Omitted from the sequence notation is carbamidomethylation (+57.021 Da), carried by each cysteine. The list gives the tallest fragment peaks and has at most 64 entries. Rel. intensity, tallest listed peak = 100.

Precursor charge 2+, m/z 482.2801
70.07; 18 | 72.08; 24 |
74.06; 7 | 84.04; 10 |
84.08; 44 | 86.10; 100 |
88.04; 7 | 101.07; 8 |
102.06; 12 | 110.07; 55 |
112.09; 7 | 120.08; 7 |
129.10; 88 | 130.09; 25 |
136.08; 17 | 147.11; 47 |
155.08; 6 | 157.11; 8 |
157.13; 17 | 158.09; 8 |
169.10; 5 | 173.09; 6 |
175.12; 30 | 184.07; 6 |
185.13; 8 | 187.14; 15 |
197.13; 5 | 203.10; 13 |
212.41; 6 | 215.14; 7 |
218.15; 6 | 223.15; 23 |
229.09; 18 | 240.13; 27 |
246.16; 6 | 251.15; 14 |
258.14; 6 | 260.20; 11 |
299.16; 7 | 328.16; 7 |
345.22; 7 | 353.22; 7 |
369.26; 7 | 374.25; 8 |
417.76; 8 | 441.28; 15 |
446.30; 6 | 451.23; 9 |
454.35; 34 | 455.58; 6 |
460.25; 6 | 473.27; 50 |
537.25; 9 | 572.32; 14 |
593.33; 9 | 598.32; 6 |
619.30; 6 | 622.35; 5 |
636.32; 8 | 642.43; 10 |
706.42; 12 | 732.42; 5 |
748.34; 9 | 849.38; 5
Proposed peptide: EKIM(+15.99)SVIK (prob. 99%)
Modified residues: oxidation on M4 | Monoisotopic mass: 962.5471 Da | Protein: Sarcoplasmic/endoplasmic reticulum calcium ATPase 1 (Atp2a1, Q8R429) | Organism: Mus musculus | Precursor neutral mass: 962.546 Da | Residues the ladder does not order: S5-V6
Ion assignments:
mz,ion
72.08,V immonium
84.04,E-18 immonium
84.08,K-17 immonium
86.10,L/I immonium
102.06,a(1)
129.10,y(1)-18
130.09,y(1)-17
147.11,y(1)
215.14,y(4)-17(2+)
240.13,b(2)-18
258.14,b(2)
260.20,y(2)
353.22,b(3)-18
417.76,y(7)(2+)
446.30,y(4)
473.27,p-18(2+)
593.33,y(5)
706.42,y(6)

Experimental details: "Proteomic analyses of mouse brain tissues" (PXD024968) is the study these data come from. The analysed material came from Mus musculus. The peptides come from proteins digested with trypsin. Fragmentation: HCD; instrument: Q Exactive HF.